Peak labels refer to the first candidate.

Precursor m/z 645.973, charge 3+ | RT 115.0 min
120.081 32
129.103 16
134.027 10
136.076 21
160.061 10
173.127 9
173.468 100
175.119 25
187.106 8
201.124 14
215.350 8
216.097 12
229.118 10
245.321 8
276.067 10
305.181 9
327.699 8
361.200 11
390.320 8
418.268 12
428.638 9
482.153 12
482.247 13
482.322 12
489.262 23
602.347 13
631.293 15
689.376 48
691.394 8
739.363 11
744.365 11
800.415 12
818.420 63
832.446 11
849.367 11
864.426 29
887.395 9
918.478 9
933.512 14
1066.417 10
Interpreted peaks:
mz,ion
120.081,Imm-F
175.119,y1
361.200,y2
489.262,y3
602.347,y4
631.293,b6
689.376,y5
744.365,b7
800.415,y6-H2O
818.420,y6
Peptide matches:
#1 FSNNPALC(cm)NVESIQWR: confident
Modified residues: carboxymethylation on C8
Formula: C84H126N24O27S
Share of listed intensity explained: 37%
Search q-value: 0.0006
Organism: Homo sapiens
Residues the ladder does not order: F1-A6, C8-V10

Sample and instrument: Material from Homo sapiens was analysed. Sample conditions: material: immortalized podocytes, streptavidin pulldown; treatment: BioID bait Rac1; genotype: nucleotide-free mutant. The digest was prepared with trypsin. Instrument | Orbitrap Fusion.